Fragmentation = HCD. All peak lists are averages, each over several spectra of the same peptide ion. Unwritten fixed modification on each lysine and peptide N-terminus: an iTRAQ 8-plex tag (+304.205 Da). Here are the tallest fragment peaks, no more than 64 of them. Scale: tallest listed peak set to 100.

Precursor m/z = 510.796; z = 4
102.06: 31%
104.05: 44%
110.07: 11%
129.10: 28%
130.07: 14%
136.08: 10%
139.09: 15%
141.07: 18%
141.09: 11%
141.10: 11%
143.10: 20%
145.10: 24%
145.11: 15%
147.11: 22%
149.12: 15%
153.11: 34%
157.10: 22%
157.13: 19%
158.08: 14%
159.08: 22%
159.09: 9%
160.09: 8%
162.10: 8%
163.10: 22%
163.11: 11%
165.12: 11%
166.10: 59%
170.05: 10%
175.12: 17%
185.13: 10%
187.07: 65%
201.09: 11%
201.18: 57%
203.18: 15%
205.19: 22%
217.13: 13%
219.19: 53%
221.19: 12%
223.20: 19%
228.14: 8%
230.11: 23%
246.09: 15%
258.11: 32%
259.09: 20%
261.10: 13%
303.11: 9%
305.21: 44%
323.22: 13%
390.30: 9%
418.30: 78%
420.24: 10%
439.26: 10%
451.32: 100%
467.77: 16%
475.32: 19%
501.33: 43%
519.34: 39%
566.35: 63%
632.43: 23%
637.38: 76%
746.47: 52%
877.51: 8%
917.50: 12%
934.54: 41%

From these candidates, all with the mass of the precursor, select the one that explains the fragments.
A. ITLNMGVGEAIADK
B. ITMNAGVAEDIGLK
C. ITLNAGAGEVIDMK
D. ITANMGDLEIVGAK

It's A: ITLNMGVGEAIADK. How many b and y ions does each candidate match? 9 for A, 3 for B, 5 for C and 3 for D.

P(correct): 0.99
Identified fragments: 451.32 [y1], 566.35 [y2], 637.38 [y3], 418.30 [b1], 519.34 [b2], 632.43 [b3], 746.47 [b4], 877.51 [b5], 934.54 [b6], 501.33 [b2-H2O], 917.50 [b6-NH3], 390.30 [a1], 258.11 [GEA internal], 303.11 [NMG internal], 102.06 [imm. E], 104.05 [imm. M], 305.21 [whole tag]